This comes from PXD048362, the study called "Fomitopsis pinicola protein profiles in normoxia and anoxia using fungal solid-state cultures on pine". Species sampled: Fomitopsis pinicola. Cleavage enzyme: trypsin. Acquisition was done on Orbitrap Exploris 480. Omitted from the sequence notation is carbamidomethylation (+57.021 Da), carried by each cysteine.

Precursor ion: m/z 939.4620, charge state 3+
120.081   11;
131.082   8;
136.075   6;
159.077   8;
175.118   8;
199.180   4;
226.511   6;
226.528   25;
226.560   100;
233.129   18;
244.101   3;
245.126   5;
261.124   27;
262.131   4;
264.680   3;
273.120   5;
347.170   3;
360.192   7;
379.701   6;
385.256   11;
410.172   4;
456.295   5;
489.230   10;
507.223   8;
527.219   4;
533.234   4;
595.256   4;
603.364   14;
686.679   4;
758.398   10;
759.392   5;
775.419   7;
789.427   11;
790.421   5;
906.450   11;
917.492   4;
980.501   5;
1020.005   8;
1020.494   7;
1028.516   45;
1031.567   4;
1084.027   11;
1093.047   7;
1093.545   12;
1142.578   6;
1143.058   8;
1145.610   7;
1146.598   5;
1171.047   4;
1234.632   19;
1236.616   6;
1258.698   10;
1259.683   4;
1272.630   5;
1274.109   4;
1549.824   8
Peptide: SANPYVEPFFDSGFLNNKADFAPIR [very strong, 99%]
Elemental formula: C131H186N32O38
Precursor error: +1.3 ppm
Matched intensity: 53%
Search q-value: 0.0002
Residues whose order the peaks leave open: S1-A2, P4-Y5, P8-F9, F10-D11, S12-F14, N17-K18, A19-D20, P23-I24
Fragment matches: 120.081 is imm F | 131.082 is a2 | 136.075 is imm Y | 159.077 is b2 | 175.118 is y1 | 233.129 is internal PY-CO | 245.126 is a3 | 261.124 is internal PY | 273.120 is b3 | 360.192 is internal PYV | 385.256 is y3 | 410.172 is internal FFD | 456.295 is y4 | 507.223 is internal PFFD | 533.234 is b5 | 603.364 is y5 | 775.419 is y14²⁺ | 789.427 is y7 | 906.450 is y16²⁺ | 1020.005 is y18-NH3²⁺ | 1028.516 is y18²⁺ | 1031.567 is y9 | 1084.027 is y19-H2O²⁺ | 1093.047 is y19²⁺ | 1093.545 is y19²⁺ M+1 | 1142.578 is y20²⁺ | 1145.610 is y10 | 1258.698 is y11 | 1272.630 is y22²⁺ | 1549.824 is y14